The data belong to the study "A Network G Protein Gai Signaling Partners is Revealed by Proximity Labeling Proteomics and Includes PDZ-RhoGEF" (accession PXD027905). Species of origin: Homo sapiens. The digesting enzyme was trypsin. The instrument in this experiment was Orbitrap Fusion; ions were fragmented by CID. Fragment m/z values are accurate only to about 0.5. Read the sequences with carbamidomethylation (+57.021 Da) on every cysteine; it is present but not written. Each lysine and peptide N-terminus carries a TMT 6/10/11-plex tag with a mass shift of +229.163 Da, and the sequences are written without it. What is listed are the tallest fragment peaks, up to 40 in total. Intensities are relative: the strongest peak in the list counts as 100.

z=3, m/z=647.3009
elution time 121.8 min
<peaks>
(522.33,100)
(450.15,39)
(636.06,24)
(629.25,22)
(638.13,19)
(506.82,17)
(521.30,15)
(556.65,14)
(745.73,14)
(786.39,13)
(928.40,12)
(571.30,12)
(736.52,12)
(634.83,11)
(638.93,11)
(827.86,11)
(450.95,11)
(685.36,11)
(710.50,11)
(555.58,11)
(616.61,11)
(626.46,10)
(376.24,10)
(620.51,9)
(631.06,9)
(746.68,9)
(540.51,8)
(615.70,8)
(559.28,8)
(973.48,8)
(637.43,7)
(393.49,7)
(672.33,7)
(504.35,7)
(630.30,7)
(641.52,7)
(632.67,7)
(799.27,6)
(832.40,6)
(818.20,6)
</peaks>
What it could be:
  GEAGQNLLEM[+15.9949]MACDR (55%)
  GEAGQNLLEMM[+15.9949]ACDR (30%)
Neutral mass: 1938.881 Da
Ion assignments for the first candidate:
<peaks>
(522.33,100) <n/a>
(450.15,39) <y3>
(636.06,24) <b10-H2O^2+>
(629.25,22) <n/a>
(638.13,19) <n/a>
(506.82,17) <b8^2+>
(521.30,15) <y4 or y8^2+>
(556.65,14) <n/a>
(745.73,14) <n/a>
(786.39,13) <b6>
(928.40,12) <y7>
(571.30,12) <b9^2+>
(736.52,12) <n/a>
(634.83,11) <y10^2+>
(638.93,11) <n/a>
(827.86,11) <n/a>
(450.95,11) <y3 isotope>
(685.36,11) <n/a>
(710.50,11) <b11^2+>
(555.58,11) <n/a>
(616.61,11) <n/a>
(626.46,10) <n/a>
(376.24,10) <n/a>
(620.51,9) <n/a>
(631.06,9) <n/a>
(746.68,9) <n/a>
(540.51,8) <n/a>
(615.70,8) <n/a>
(559.28,8) <n/a>
(973.48,8) <n/a>
(637.43,7) <n/a>
(393.49,7) <n/a>
(672.33,7) <b5>
(504.35,7) <y4-NH3>
(630.30,7) <n/a>
(641.52,7) <p-H2O^3+>
(632.67,7) <n/a>
(799.27,6) <y6>
(832.40,6) <n/a>
(818.20,6) <n/a>
</peaks>